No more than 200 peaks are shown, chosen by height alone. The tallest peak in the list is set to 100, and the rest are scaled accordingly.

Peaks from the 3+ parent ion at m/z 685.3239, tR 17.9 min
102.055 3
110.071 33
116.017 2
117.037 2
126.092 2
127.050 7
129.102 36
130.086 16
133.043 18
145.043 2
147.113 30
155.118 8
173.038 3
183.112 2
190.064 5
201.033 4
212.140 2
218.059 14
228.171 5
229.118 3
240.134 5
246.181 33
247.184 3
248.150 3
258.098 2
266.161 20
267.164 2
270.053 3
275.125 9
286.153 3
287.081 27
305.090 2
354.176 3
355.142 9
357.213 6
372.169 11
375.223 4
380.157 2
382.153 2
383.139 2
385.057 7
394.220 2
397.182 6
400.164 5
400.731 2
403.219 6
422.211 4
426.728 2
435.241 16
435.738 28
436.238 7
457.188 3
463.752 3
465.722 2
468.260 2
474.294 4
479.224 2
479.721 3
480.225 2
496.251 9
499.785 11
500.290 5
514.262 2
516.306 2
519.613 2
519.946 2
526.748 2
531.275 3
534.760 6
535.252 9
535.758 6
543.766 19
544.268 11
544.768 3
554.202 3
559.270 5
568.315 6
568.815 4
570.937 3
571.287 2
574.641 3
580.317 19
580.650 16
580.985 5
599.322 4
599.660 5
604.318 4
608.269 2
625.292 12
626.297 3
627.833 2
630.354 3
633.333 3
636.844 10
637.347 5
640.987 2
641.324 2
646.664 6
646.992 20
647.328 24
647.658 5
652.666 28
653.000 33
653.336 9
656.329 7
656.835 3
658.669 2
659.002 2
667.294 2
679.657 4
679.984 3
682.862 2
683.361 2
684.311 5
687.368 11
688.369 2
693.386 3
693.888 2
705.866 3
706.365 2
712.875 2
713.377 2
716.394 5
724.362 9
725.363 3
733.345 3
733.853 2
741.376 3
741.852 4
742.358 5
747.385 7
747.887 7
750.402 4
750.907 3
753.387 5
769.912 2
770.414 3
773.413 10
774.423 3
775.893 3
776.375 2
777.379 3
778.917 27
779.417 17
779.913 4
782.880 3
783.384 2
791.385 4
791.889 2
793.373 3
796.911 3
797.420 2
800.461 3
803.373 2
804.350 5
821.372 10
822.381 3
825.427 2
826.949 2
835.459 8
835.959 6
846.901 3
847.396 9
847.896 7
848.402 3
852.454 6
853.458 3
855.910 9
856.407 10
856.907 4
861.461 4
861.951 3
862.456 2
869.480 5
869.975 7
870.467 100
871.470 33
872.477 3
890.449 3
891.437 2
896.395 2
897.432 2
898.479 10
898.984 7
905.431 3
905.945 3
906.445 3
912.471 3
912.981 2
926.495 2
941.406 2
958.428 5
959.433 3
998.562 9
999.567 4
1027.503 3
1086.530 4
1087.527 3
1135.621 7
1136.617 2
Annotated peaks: 870.467 is y9, 129.102 is y1-18, 653.000 is parent-98^3+i, 246.181 is y2, 110.071 is imm. H, 871.470 is y9+i, 147.113 is y1, 435.738 is y9^2, 652.666 is parent-98^3, 287.081 is b3-98, 778.917 is y15^2, 266.161 is HK internal, 543.766 is b10-98^2, 133.043 is a1, 779.417 is y15^2+i, 130.086 is y1-17, 218.059 is b2, 544.268 is b10-98^2+i, 499.785 is y10^2, 773.413 is y8, 636.844 is y12^2, 898.479 is y18-98^2, 821.372 is b8-98, 856.407 is b17-98^2+i, 855.910 is b17-98^2, 998.562 is y10, 653.336 is parent-98^3+2i, 275.125 is HH internal, 496.251 is PGGGQV internal, 835.459 is y16^2, 436.238 is y9^2+i, 869.975 is y17-98^2, 898.984 is y18-98^2+i, 1135.621 is y11, 385.057 is b3, 852.454 is y9-18, 397.182 is PGGGQ internal, 568.315 is y11^2, 403.219 is HHK internal, 357.213 is y3-18, 835.959 is y16^2+i, 958.428 is b9-98, 637.347 is y12^2+i, 190.064 is a2, 400.164 is b4-98, 500.290 is y10^2+i, 716.394 is y7, 228.171 is y2-18, 742.358 is b15-98^2+i, 750.402 is y14^2, 856.907 is b17-98^2+2i, 375.223 is y3, 422.211 is GNIH internal, 999.567 is y10+i, 568.815 is y11^2+i, 791.385 is b16-98^2, 741.852 is b15-98^2, 1086.530 is b10-98, 779.913 is y15^2+2i, 474.294 is y4, 679.657 is parent-17^3, 822.381 is b8-98+i, 102.055 is imm. E, 479.721 is b9-98^2, 770.414 is y15-18^2+i, 750.907 is y14^2+i, 693.386 is y13^2, 853.458 is y9-18+i, 544.768 is b10-98^2+2i, 774.423 is y8+i, 872.477 is y9+2i, 247.184 is y2+i, 229.118 is VE internal, 1087.527 is b10-98+i, 457.188 is b5-98, 959.433 is b9-98+i, 791.889 is b16-98^2+i, 267.164 is HK internal+i, 1136.617 is y11+i, 769.912 is y15-18^2, 693.888 is y13^2+i, 480.225 is b9-98^2+i, 426.728 is y9-18^2, 516.306 is IHHK internal, 627.833 is y12-18^2, 826.949 is y16-17^2
Ranking: {"C[Carbamidomethyl]GS[Phospho]LGNIHHKPGGGQVEVK": 0.99}
Modifications: carbamidomethylation on C1 and phosphorylation on S3 | Monoisotopic mass: 2052.9565 Da | Precursor mass error: -3.2 ppm | Intensity explained: 64% | Backbone bonds with an ion: 15 of 18 | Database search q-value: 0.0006 | Source protein: Microtubule-associated protein tau (MAPT, P10636) | Residues the ladder does not order: C1-G2, G13-Q15

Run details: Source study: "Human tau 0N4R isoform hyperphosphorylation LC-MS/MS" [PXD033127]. Sample: Homo sapiens. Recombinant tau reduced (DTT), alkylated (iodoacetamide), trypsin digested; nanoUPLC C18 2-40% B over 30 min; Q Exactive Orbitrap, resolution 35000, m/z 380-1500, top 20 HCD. Experimental condition: material: recombinant tau 0N4R protein; genotype: wild type tau; treatment: PKA then SAPK4 phosphorylation. Protease for the digest: trypsin. Acquired on Q Exactive.